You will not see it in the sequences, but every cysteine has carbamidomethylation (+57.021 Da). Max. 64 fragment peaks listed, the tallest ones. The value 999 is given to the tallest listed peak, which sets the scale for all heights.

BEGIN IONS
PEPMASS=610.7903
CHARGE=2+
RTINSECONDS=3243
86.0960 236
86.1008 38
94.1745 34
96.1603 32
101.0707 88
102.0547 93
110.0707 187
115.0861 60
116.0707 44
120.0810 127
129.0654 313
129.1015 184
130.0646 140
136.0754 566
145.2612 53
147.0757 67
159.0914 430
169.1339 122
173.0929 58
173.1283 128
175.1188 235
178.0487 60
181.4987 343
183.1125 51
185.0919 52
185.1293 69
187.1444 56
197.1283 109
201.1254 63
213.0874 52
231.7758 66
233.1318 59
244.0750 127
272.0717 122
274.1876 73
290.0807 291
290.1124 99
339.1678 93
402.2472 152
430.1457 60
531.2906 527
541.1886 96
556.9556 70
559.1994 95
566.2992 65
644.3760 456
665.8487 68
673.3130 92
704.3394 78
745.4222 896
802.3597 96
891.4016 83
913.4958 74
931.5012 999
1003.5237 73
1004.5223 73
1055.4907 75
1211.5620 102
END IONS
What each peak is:
- y1 +R, 175.1188
- y2 +V, 274.1876
- y3 +Q, 402.2472
- y4 +E, 531.2906
- y5 +I, 644.3760
- y6 +T, 745.4222
- y7 +W, 931.5012
- b2 +EC, 290.0807
- y7-H2O, 913.4958
- b2-H2O, 272.0717
- b4-H2O, 559.1994
- a1, 102.0547
- imm L/I, 86.0960
- imm Q, 101.0707
- imm W, 159.0914
Matches:
* ECWTIEQVR (prob. 99%)
PTMs: only the fixed ones; Bonds covered: 7 of 8

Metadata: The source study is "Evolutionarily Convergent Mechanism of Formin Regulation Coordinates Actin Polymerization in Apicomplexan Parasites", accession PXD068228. The origin of the sample is Toxoplasma gondii ME49. Sample conditions: strain: ME49; extract: in-gel tryptic digest. The proteins had been digested by trypsin. Source instrument: Orbitrap Eclipse.